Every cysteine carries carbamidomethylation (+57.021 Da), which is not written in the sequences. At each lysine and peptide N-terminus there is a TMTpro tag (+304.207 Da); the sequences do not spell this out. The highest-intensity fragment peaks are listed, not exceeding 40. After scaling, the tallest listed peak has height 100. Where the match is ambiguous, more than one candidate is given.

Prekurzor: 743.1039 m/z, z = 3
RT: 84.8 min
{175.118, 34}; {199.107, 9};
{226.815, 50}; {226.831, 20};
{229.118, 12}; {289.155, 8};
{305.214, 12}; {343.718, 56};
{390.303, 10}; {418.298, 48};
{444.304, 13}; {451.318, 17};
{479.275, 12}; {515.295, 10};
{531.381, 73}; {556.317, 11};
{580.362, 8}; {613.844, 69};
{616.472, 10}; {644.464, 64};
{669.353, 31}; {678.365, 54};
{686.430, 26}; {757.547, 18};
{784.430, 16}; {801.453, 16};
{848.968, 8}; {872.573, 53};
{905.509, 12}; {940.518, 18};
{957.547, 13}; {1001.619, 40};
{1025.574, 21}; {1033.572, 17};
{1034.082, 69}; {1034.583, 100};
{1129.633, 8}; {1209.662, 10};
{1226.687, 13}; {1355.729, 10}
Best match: LLILDEPTAGVDIELRR
Confidence: very high, 99%
Alternatives: nothing close
Mods: only the fixed ones | Formula: C93[13C]7H172N24[15N]2O30 | Calculated monoisotopic mass: 2226.2908 Da | Precursor mass error: -0.4 ppm | Share of listed intensity explained: 71% | Measured neutral mass: 2226.290 Da | Stretches of unproven order: T8-A9, G10-V11, I13-E14, L15-R16
Peak identities: y1 = 175.118; PT internal = 199.107; LD internal = 229.118; tag ion = 305.214; y5++ = 343.718; a1 = 390.303; b1 = 418.298; y3 = 444.304; y8++ = 479.275; b2 = 531.381; y4-NH3 = 556.317; y11++ = 613.844; a3 = 616.472; b3 = 644.464; y12-H2O++ = 669.353; y12++ = 678.365; y5 = 686.430; b4 = 757.547; y6-NH3 = 784.430; y6 = 801.453; y15++ = 848.968; b5 = 872.573; y16++ = 905.509; y8-NH3 = 940.518; y8 = 957.547; b6 = 1001.619; y10 = 1129.633; y11-NH3 = 1209.662; y11 = 1226.687; y12 = 1355.729

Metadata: Digestion was done with trypsin. Tandem mass spectra were obtained on Orbitrap Fusion Lumos.